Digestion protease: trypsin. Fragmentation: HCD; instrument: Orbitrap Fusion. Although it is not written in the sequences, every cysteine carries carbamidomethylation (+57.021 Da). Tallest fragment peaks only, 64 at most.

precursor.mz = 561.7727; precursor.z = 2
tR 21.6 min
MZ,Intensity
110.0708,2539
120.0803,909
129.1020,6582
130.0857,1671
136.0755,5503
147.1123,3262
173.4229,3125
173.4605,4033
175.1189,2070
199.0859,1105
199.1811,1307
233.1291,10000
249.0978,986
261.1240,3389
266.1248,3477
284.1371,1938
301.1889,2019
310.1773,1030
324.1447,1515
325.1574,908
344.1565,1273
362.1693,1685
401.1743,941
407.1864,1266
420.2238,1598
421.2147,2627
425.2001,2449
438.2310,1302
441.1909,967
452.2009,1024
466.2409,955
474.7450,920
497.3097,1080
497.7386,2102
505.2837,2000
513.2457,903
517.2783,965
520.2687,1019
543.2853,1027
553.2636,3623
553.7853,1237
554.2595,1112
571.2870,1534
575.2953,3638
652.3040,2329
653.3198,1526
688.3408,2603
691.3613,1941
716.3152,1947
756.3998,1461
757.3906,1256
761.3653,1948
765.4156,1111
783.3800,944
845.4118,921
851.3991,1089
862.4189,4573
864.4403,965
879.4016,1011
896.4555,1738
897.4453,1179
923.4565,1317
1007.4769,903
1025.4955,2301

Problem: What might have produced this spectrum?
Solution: PYTWHQYK, firm

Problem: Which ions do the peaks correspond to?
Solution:
mz,ion
147.1123,y1
310.1773,y2
438.2310,y3
575.2953,y4
761.3653,y5
862.4189,y6
1025.4955,y7
513.2457,y7^2
261.1240,b2
362.1693,b3
407.1864,b6^2
129.1020,y1-H2O
130.0857,y1-NH3
420.2238,y3-H2O
421.2147,y3-NH3
1007.4769,y7-H2O
344.1565,b3-H2O
233.1291,a2
553.2636,prec-NH3^2
266.1248,internal HQ
324.1447,internal WH
452.2009,internal WHQ
110.0708,imm. H
136.0755,imm. Y

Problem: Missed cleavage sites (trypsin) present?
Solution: Missed cleavages: none.

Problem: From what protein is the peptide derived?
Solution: Major outer membrane protein (HMPREF0397_1003, D5RCR8), residues 295 to 302.

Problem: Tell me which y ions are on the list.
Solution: y1, y2, y3, y4, y5, y6 and y7.